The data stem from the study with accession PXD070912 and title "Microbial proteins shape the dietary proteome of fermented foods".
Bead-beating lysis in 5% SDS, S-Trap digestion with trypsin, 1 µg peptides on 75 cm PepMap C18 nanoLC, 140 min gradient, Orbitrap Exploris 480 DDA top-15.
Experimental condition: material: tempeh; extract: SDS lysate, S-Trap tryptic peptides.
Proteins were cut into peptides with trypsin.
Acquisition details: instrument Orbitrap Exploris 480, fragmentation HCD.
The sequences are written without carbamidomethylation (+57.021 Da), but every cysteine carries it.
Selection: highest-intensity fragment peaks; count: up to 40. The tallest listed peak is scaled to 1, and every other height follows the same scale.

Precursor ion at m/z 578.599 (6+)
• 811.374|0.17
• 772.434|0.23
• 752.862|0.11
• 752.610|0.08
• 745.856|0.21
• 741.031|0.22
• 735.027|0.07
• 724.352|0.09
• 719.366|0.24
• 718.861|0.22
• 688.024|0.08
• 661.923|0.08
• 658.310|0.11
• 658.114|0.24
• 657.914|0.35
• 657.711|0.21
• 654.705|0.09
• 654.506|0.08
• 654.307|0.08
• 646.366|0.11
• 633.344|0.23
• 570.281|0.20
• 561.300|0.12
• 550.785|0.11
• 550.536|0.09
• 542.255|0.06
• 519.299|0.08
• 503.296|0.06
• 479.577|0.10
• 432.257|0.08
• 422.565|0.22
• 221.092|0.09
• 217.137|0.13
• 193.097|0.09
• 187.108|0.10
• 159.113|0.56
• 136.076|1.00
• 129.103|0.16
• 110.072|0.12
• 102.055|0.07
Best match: YGPGYHDTDYGHGHGVGGTTGDPMHKPATAGTRV (confidence 0.60)
Marked peaks:
immonium H 110.07
immonium Y 136.08
a2 193.10
b2 221.09
y12^3 422.57
y4 432.26
y5 503.30
y10^2 519.30
y12^2 633.34
y14^2 719.37
y8 772.43